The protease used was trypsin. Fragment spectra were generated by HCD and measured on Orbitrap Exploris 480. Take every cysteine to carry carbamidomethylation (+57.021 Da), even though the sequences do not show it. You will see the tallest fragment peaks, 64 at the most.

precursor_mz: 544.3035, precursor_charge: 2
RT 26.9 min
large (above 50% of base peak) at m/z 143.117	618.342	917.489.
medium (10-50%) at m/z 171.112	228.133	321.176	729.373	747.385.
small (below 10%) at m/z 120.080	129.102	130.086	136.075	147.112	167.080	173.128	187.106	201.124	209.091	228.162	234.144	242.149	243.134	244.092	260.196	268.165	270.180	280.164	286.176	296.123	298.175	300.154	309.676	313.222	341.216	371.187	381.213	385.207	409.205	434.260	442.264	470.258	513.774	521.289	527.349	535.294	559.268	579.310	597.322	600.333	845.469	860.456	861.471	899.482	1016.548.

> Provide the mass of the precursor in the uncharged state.
Subtract 1.00728 from the m/z and multiply the result by 2: 1086.592 Da.

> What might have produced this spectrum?
1. AVGIEPSISSK: firm

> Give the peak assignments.
147.112 → y1
234.144 → y2
321.176 → y3
434.260 → y4
521.289 → y5
618.342 → y6
309.676 → y6++
747.385 → y7
917.489 → y9
1016.548 → y10
171.112 → b2
228.133 → b3
341.216 → b4
470.258 → b5
129.102 → y1-H2O
130.086 → y1-NH3
600.333 → y6-H2O
729.373 → y7-H2O
899.482 → y9-H2O
143.117 → a2
313.222 → a4
442.264 → a5
535.294 → p-H2O++
173.128 → int SI-CO
201.124 → int SI
243.134 → int IE
270.180 → int VGI
280.164 → int PSI-H2O
298.175 → int PSI
300.154 → int GIE
385.207 → int PSIS

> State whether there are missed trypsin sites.
It has none.

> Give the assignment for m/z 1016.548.
The identity of the m/z 1016.548 peak is y10: the last 10 residues (VGIEPSISSK), charge 1+.